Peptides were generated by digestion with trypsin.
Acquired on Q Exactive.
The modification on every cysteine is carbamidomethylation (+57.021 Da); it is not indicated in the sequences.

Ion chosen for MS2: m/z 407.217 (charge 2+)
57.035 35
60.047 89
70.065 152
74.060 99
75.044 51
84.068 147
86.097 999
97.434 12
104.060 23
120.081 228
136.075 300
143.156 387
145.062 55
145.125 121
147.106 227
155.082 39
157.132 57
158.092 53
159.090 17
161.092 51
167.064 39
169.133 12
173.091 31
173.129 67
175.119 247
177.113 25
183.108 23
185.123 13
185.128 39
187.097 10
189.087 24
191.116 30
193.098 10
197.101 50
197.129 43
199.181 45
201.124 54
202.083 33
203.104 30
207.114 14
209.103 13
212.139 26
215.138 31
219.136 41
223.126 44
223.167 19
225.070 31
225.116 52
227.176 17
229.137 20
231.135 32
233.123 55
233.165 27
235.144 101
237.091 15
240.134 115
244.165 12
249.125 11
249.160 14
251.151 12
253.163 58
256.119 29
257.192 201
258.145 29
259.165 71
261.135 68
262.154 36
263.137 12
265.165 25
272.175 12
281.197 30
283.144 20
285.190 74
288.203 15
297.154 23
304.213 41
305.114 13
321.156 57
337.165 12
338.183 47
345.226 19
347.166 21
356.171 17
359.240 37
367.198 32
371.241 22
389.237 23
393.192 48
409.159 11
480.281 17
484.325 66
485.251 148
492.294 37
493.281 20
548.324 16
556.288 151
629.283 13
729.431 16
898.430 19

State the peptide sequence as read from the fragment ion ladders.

Since the precursor at m/z 407.217 has charge 2+, its neutral mass is 812.419 Da.

y series read C-terminus first; origin at water plus a proton (19.018):
y1 175.119: +156.101 = R
y2 338.183: +163.064 = Y
y3 485.251: +147.068 = F
y4 556.288: +71.037 = A
From the last y ion up to MH+: 257.14 = a gap that could be E + K, or R + T

Reading the b ions from the N-terminus, with a proton (1.007) as the start:
b2 145.062: +144.055 = a gap that could be G + S
b3 258.145: +113.083 = L/I

The steps fix [144.055]LAFYR, where a mass stands for residues that they leave open. L = Leu or Ile.

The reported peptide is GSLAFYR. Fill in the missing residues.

- GS: calculated 144.053, observed 144.055
Calculated mass 812.418 Da; observed 812.419 Da.

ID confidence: confident, 98%
Peak identities: 86.097 (L/I immonium), 120.081 (F immonium), 136.075 (Y immonium), 145.062 (b2+), 158.092 (y1-NH3+), 175.119 (y1+), 240.134 (b3-H2O+), 258.145 (b3+), 321.156 (y2-NH3+), 338.183 (y2+), 485.251 (y3+), 556.288 (y4+)